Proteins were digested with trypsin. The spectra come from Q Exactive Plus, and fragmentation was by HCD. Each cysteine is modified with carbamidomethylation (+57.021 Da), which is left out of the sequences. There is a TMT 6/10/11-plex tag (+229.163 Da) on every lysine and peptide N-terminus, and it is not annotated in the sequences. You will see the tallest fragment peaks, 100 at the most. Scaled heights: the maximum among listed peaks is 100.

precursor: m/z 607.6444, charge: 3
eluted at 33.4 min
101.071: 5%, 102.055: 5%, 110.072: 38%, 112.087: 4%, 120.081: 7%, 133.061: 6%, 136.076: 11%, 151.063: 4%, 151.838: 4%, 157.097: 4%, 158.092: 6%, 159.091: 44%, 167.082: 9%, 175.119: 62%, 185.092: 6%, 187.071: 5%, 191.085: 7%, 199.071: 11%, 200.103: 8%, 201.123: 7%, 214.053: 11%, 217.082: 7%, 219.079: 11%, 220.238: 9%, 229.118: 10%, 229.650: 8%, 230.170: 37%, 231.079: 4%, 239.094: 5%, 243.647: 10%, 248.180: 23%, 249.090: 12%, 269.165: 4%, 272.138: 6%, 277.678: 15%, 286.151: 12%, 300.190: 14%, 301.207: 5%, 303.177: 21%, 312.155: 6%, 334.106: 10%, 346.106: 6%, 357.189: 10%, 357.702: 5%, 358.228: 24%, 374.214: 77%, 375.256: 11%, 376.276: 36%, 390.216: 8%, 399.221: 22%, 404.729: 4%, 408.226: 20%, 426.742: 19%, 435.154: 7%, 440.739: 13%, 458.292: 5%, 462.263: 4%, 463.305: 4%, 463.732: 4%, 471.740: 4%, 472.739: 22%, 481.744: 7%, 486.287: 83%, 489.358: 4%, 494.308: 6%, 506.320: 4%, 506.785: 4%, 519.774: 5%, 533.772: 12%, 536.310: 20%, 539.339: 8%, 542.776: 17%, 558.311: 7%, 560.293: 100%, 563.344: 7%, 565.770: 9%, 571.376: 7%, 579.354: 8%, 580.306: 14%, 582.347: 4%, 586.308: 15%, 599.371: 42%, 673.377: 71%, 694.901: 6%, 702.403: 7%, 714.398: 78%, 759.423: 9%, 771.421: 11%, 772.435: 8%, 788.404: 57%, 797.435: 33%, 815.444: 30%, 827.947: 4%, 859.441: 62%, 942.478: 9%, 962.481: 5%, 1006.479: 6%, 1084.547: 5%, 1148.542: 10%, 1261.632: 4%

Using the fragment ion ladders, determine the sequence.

With a charge of 3+, the precursor at m/z 607.6444 amounts to 1819.911 Da as a neutral molecule.

The y ladder begins at 19.018 (water plus a proton) and is read from the C-terminus:
y1 175.119: +156.101 = R
y2 303.177: +128.058 = Q
y3 374.214: +71.037 = A
y4 560.293: +186.079 = W
y5 673.377: +113.084 = L/I
y6 788.404: +115.027 = D
y7 859.441: +71.037 = A
y8 1006.479: +147.038 = M(+15.99)
Subtracting the last y ion from MH+: 814.44 = a gap that this step does not resolve

Start at 1.007 (a proton) and follow the b series from the N-terminus:
b1 358.228: +357.221 = Q with the terminal +229.16
b2 486.287: +128.059 = Q
b3 599.371: +113.084 = L/I
b4 714.398: +115.027 = D
b5 815.444: +101.046 = T
b6 962.481: +147.037 = M(+15.99)
b ion 1148.542: +186.061 = a gap, perhaps W, or A + D, or E + G
b ion 1261.632: +113.090 = L/I

The peptide comes out as QQLDTM[Oxidation]ADLWAQR, calculated mass 1819.909 Da. Note that the steps do not separate L from I.

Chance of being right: 99%
Peak identities:
560.293: y4
486.287: b2
714.398: b4
374.214: y3
673.377: y5
859.441: y7
175.119: y1
788.404: y6
159.091: immonium W
599.371: b3
230.170: whole tag
797.435: b5-H2O
815.444: b5
358.228: b1
303.177: y2
586.308: precursor-CH4SO^3+
249.090: int. TM[Oxidation]
286.151: y2-NH3
219.079: int. M[Oxidation]A
199.071: int. DT-H2O
334.106: int. M[Oxidation]AD
229.118: int. LD
357.189: y3-NH3
1148.542: b8
942.478: y8-CH4SO
200.103: int. AQ
435.154: int. DTM[Oxidation]A
201.123: int. LD-CO
217.082: int. DT
191.085: int. M[Oxidation]A-CO
571.376: a3
158.092: y1-NH3
1006.479: y8
272.138: y4-NH3^2+
458.292: a2
1084.547: b8-CH4SO
101.071: immonium Q
962.481: b6
187.071: int. AD
582.347: b3-NH3
231.079: int. TM[Oxidation]-H2O
1261.632: b9
112.087: immonium R-NH3